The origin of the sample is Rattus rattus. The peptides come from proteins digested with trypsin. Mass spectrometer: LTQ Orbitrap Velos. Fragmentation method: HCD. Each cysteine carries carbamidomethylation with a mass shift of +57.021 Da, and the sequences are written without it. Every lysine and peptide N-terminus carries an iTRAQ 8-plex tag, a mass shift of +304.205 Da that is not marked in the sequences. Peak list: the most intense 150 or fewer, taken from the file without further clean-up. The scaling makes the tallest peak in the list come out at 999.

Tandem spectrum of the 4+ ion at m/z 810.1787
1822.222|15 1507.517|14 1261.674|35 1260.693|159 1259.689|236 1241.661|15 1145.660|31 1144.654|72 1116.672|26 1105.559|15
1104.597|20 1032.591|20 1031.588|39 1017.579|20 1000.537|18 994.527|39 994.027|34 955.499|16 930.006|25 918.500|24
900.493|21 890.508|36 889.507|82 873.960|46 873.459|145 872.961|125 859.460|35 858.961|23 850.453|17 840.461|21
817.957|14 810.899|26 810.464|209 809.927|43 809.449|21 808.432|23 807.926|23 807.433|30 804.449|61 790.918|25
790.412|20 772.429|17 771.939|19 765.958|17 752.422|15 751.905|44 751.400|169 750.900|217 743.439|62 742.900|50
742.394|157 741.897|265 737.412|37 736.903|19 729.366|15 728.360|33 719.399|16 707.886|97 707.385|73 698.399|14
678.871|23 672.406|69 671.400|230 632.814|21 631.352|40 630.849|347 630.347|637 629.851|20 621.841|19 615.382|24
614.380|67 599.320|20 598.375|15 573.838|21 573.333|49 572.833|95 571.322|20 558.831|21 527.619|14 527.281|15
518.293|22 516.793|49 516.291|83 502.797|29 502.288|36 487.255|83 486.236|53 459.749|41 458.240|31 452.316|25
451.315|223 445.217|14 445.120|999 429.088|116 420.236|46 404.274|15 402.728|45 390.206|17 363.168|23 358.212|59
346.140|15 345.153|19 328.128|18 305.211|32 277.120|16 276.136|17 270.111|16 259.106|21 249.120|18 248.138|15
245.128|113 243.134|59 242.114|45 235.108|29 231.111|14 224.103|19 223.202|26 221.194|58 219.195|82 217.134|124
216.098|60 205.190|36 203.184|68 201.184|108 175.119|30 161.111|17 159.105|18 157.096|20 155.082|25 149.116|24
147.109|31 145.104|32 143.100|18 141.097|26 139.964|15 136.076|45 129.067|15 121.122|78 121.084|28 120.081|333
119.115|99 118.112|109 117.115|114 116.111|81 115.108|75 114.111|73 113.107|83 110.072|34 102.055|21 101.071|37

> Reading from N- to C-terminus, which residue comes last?
That is lysine (K).

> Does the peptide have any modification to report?
No modification to report.

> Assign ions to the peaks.
451.315  y1 +K
614.380  y2 +Y
671.400  y3 +G
889.507  y5 +FA
1104.597  y7 +SQ
420.236  b1 +D
804.449  b4 +RID
402.728  b4++
918.500  b5 +N
459.749  b5++
1031.588  b6 +L
516.291  b6++
1144.654  b7 +I
572.833  b7++
1259.689  b8 +D
630.347  b8++
678.871  b9++ +P
707.385  b10++ +G
750.900  b11++ +S
872.961  b13++ +PF
994.027  b15++ +LE
1000.537  y6-NH3
621.841  b8-NH3++
741.897  b11-H2O++
790.412  b12-H2O++
790.918  b12-NH3++
890.508  a5
1116.672  a7
129.067  int. AG
155.082  int. PG
216.098  int. SQ
217.134  int. PF-CO
224.103  int. PGS-H2O
235.108  int. FS
242.114  int. PGS
243.134  int. LE
245.128  int. PF
248.138  int. QF-CO
249.120  int. EF-CO
259.106  int. EF-H2O
270.111  int. DPG
276.136  int. QF
277.120  int. EF
345.153  int. FSQ-H2O
358.212  int. PFL
363.168  int. FSQ
390.206  int. FLE
486.236  int. PGSPF
487.255  int. PFLE
599.320  int. PGSPFL
101.071  immonium Q
102.055  immonium E
136.076  immonium Y
305.211  cleaved tag
113.107  reporter ion
114.111  reporter ion
115.108  reporter ion
116.111  reporter ion
117.115  reporter ion
118.112  reporter ion
119.115  reporter ion
121.122  reporter ion
452.316  y1 isotope
516.793  b6++ isotope
573.333  b7++ isotope
573.838  b7++ 2nd isotope
615.382  y2 isotope
630.849  b8++ isotope
631.352  b8++ 2nd isotope
672.406  y3 isotope
707.886  b10++ isotope
742.394  b11-H2O++ isotope
742.900  b11-H2O++ 2nd isotope
751.400  b11++ isotope
751.905  b11++ 2nd isotope
873.459  b13++ isotope
873.960  b13++ 2nd isotope
994.527  b15++ isotope
1032.591  b6 isotope
1145.660  b7 isotope
1260.693  b8 isotope

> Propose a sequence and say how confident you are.
DRIDNLIDPGSPFLEFSQFAGYK (prob. 99%)